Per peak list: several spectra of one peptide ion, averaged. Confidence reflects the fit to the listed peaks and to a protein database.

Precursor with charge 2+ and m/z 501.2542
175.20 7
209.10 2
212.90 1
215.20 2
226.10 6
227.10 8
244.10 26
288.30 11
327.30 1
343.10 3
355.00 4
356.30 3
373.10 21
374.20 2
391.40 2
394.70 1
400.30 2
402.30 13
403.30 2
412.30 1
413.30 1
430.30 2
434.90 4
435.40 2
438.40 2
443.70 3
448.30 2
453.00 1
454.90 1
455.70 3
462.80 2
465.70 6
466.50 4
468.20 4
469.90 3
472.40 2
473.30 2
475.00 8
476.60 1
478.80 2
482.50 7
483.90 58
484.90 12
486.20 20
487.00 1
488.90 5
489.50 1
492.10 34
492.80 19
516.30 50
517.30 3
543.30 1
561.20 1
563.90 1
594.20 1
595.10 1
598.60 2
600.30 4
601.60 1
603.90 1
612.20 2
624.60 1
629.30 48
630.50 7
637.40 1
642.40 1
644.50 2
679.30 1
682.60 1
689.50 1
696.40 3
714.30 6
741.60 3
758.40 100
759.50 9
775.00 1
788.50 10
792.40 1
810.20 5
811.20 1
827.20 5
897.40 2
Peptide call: DQELNNLR [confident, 99%]
Calculated mass: 1000.4938 Da | Bonds covered: 7 of 7 | Species: Schizosaccharomyces pombe
Matched peaks: 758.40 y6, 516.30 y4, 629.30 y5, 492.10 prec-H2O++, 244.10 b2, 373.10 b3, 486.20 b4, 402.30 y3, 288.30 y2, 759.50 y6 isotope, 227.10 b2-NH3, 175.20 y1, 226.10 b2-H2O, 714.30 b6, 468.20 b4-H2O, 600.30 b5, 517.30 y4 isotope, 443.70 y7++, 696.40 b6-H2O, 403.30 y3 isotope, 374.20 b3 isotope

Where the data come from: Organism(s): Schizosaccharomyces pombe. Fragmentation mode: CID. Fragment masses are of low resolution, good to about 0.5 m/z.